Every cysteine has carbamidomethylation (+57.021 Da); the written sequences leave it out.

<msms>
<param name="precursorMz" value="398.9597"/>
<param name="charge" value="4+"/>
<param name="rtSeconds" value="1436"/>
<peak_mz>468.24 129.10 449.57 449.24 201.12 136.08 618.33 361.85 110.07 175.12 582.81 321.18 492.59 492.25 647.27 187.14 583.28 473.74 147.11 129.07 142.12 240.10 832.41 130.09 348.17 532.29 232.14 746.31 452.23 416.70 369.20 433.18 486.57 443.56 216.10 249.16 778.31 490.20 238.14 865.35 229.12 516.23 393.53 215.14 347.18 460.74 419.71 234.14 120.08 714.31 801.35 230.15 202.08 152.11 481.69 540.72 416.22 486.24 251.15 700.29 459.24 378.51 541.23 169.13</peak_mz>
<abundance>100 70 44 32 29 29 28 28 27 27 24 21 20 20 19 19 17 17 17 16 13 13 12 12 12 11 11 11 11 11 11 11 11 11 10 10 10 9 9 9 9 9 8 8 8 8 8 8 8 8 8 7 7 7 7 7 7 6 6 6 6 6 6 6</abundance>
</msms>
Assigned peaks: 120.08 F immonium | 130.09 y3^3+ | 175.12 y1 | 201.12 a2 | 229.12 b2 | 238.14 y4^2+ | 369.20 b7-NH3^2+ | 419.71 y7^2+ | 459.24 y8-H2O^2+ | 468.24 y8^2+ | 532.29 y9^2+ | 582.81 y10^2+ | 618.33 y11^2+
Likeliest peptide: VEQATKPSFESGRR with an M+1 precursor [90%]
Protein: RNA-binding motif protein, X chromosome (RBMX, P38159)
Location: 81-94
Protein's organism: Homo sapiens
Residues the ladder does not order: V1-E2, S8-E10, G12-R13

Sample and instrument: The sample was taken from Homo sapiens. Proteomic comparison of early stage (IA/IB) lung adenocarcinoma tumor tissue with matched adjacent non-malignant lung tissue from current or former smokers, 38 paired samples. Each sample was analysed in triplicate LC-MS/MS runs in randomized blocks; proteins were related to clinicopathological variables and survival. The sample: material: lung tissue; clinical group: lung adenocarcinoma tumor; method: nanoLC-MS/MS, Q Exactive Plus, data-dependent, label-free. Peptides were produced with trypsin as the protease. Method used for fragmentation: HCD.